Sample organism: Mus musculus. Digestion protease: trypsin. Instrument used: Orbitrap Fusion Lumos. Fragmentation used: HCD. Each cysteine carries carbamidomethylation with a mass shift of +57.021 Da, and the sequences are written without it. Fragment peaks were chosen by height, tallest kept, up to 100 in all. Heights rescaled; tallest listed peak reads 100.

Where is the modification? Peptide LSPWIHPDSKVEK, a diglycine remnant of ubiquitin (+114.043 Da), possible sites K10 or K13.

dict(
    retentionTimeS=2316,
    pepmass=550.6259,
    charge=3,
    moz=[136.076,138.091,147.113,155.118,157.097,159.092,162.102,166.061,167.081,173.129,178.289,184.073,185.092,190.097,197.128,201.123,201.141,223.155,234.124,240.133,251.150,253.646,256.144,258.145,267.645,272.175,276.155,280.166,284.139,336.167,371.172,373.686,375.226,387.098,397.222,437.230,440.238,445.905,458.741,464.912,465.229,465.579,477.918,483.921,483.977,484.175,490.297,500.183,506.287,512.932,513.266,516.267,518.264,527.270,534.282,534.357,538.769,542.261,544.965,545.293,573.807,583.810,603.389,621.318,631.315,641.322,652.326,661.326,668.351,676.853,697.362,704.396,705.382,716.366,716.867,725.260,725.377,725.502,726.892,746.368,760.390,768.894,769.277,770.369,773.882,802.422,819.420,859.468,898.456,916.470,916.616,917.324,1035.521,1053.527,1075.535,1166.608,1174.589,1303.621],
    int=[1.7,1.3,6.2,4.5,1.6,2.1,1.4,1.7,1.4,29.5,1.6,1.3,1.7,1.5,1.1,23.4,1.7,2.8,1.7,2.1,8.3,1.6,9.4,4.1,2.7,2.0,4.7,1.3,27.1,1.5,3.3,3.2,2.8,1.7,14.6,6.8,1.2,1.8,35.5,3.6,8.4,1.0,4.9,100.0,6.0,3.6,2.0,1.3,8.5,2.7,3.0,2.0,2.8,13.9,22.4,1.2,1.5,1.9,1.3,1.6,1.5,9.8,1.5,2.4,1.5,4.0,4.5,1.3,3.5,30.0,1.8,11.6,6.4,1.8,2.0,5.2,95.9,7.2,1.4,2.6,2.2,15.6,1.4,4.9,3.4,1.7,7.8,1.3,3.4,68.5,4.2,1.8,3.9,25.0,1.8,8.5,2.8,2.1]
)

Modification at K10 explains y1 at 147.113, y2 at 276.155 and y3 at 375.226; modification at K13 does not. Modified at K10: LSPWIHPDSK(+114.04)VEK.

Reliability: 99%
Assigned peaks: 147.113: y1; 157.097: int(SP-CO); 159.092: imm. W; 167.081: int(SP-H2O); 173.129: a2; 185.092: int(SP); 201.123: b2; 223.155: int(IH-CO); 251.150: int(IH); 256.144: int(PW-CO); 258.145: y2-H2O; 276.155: y2; 280.166: b3-H2O; 284.139: int(PW); 371.172: int(SPW); 375.226: y3; 397.222: int(PWI); 437.230: int(WIH); 458.741: y7++; 483.921: y11+++; 512.932: y12+++; 513.266: y12+++ isotope; 518.264: y8-H2O++; 527.270: y8++; 534.282: int(PWIH); 583.810: y9++; 641.322: int(PDSK(+114.04)V); 676.853: y10++; 704.396: y5; 716.366: y11-H2O++; 716.867: y11-NH3++; 725.377: y11++; 760.390: y12-NH3++; 768.894: y12++; 770.369: int(PDSK(+114.04)VE); 819.420: y6; 898.456: y7-H2O; 916.470: y7; 1035.521: y8-H2O; 1053.527: y8; 1166.608: y9